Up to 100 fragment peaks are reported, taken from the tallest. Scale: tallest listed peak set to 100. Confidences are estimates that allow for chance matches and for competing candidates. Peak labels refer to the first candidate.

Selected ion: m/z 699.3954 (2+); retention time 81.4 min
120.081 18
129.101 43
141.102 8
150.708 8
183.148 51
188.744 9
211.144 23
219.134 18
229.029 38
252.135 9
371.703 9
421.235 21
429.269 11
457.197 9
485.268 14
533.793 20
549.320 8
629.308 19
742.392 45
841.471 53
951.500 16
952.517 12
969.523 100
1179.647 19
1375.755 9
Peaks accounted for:
* 219.13 = y2
* 429.27 = y4
* 629.31 = b5
* 742.39 = b6
* 371.70 = b6^2
* 841.47 = b7
* 421.24 = b7^2
* 969.52 = b8
* 485.27 = b8^2
* 533.79 = b9^2
* 1179.65 = b10
* 951.50 = b8-H2O
* 952.52 = b8-NH3
* 183.15 = PI-CO internal
* 211.14 = PI internal
Sequence: KELEEIVQPIIS (99%)
Monoisotopic mass: 1396.7813 Da
Share of listed intensity explained: 73%
Cleavages seen: 6 of 11
Protein: Endoplasmic reticulum chaperone BiP (HSPA5, P11021)
Location: 621-632
Observed mass: 1396.776 Da
Stretches of unproven order: K1-E5, I11-S12

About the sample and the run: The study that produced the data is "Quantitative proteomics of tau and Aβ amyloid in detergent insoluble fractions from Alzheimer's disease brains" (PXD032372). The material is from Homo sapiens. Experimental condition: material: frontal cortex; clinical group: Alzheimer's disease. Digest: Lys-N. Which instrument and fragmentation? Orbitrap Eclipse and HCD.